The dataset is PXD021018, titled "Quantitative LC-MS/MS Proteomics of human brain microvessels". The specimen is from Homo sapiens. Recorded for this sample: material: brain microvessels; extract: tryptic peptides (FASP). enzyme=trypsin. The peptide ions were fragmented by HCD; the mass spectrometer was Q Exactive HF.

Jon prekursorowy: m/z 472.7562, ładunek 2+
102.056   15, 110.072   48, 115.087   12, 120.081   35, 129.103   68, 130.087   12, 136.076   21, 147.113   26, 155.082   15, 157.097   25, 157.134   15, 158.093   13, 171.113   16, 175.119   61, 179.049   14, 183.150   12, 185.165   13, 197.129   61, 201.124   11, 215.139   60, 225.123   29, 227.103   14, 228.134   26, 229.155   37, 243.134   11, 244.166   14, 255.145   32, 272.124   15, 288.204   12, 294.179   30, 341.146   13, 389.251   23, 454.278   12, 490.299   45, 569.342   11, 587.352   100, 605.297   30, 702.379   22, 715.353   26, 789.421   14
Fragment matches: {"y1+ +R": 175.12, "y2+ +L": 288.20, "y3+ +T": 389.25, "y4+ +T": 490.30, "y5+ +P": 587.35, "y5++": 294.18, "y6+ +D": 702.38, "b2+ +EL": 243.13, "y1-NH3+": 158.09, "y5-H2O+": 569.34, "b2-H2O+": 225.12, "a1+": 102.06, "a2+": 215.14}
Candidates: {"ELDPTTLR": 0.99}
PTMs: none
Precursor error: +0.4 ppm
Cleavages seen: 6 of 7
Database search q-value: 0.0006
Protein: Inositol 1,4,5-trisphosphate-gated calcium channel ITPR1 (ITPR1, Q14643)
Residues: 369-376
Stretches of unproven order: E1-L2